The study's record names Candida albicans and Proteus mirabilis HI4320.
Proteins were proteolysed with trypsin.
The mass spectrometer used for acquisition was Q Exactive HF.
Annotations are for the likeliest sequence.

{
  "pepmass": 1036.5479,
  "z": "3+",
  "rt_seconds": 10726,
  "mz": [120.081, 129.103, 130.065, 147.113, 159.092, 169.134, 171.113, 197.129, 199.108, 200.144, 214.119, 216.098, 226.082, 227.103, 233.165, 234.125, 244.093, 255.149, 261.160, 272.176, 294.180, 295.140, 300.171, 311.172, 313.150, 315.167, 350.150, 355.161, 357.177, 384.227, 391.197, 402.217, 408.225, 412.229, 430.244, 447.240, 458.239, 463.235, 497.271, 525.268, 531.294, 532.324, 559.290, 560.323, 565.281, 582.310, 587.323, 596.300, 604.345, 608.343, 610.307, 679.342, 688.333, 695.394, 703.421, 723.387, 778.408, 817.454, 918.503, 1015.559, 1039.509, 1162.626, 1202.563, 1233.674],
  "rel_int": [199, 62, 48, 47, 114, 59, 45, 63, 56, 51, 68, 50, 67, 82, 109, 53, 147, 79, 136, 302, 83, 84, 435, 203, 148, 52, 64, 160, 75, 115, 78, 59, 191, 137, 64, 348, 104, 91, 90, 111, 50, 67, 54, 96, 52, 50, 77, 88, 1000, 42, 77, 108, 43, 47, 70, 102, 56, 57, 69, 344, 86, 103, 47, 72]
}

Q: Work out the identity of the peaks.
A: y1 (147.113), y2 (294.180), y3 (408.225), y5 (604.345), y6 (703.421), y7 (817.454), y8 (918.503), y9 (1015.559), y10 (1162.626), y11 (1233.674), b2 (300.171), b3 (447.240), b4 (560.323), b5 (723.387), y1-18 (129.103), y3-17 (391.197), y5-17 (587.323), a2 (272.176), a5 (695.394), VP-28 internal (169.134), GI internal (171.113), VP internal (197.129), PT internal (199.108), VN internal (214.119), TN internal (216.098), NE-18 internal (226.082), PE internal (227.103), LF-28 internal (233.165), NE internal (244.093), LF internal (261.160), PTN-18 internal (295.140), NVP internal (311.172), PTN internal (313.150), TVN internal (315.167), PEQ internal (355.161), NEL internal (357.177), PVNF internal (458.239), PEQGI internal (525.268), PEQGIA internal (596.300), PTNVPV internal (608.343), immonium F (120.081), immonium W (159.092)

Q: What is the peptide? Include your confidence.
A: WLFIYPEQGIATVNELAFPTNVPVNFK (confidence 99%)

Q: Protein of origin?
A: Ubiquinol oxidase subunit 2 (cyoA, B4EU46, Proteus mirabilis), residues 138 to 164.

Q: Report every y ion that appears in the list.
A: y1, y2, y3, y5, y6, y7, y8, y9, y10 and y11.

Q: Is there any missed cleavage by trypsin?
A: It has none.

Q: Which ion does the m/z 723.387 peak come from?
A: m/z 723.387 is labelled b5, which refers to the first 5 residues (WLFIY), charge 1+.